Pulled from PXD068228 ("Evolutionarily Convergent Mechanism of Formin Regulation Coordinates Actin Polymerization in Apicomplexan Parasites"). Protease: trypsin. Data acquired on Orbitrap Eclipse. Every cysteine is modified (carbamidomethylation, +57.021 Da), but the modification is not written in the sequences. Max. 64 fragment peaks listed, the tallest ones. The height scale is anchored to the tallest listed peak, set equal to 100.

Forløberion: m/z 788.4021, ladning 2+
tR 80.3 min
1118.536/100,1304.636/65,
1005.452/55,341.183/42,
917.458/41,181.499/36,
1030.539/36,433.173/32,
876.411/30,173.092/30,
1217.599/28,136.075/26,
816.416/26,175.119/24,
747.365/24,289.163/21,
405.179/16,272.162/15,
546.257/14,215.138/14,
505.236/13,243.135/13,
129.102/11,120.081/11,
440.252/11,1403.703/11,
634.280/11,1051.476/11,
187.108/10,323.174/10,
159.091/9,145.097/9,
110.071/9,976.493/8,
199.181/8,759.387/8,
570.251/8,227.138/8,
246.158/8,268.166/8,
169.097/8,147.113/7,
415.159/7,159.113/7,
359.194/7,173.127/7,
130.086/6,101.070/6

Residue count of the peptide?
Residue count: 14.

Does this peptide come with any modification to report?
No modifications to list.

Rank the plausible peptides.
TAVSVLEELETDNR, very likely

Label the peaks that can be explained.
m/z 175.119: y1
m/z 289.163: y2
m/z 505.236: y4
m/z 634.280: y5
m/z 747.365: y6
m/z 876.411: y7
m/z 1005.452: y8
m/z 1118.536: y9
m/z 1217.599: y10
m/z 1304.636: y11
m/z 1403.703: y12
m/z 173.092: b2
m/z 272.162: b3
m/z 359.194: b4
m/z 341.183: b4-H2O
m/z 440.252: b5-H2O
m/z 145.097: a2
m/z 159.113: int. VS-CO
m/z 169.097: int. VS-H2O
m/z 187.108: int. VS
m/z 215.138: int. LE-CO
m/z 243.135: int. LE

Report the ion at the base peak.
The annotation at m/z 1118.536 is y9, which stands for the last 9 residues (LEELETDNR), charge 1+.

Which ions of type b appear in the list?
b2, b3 and b4.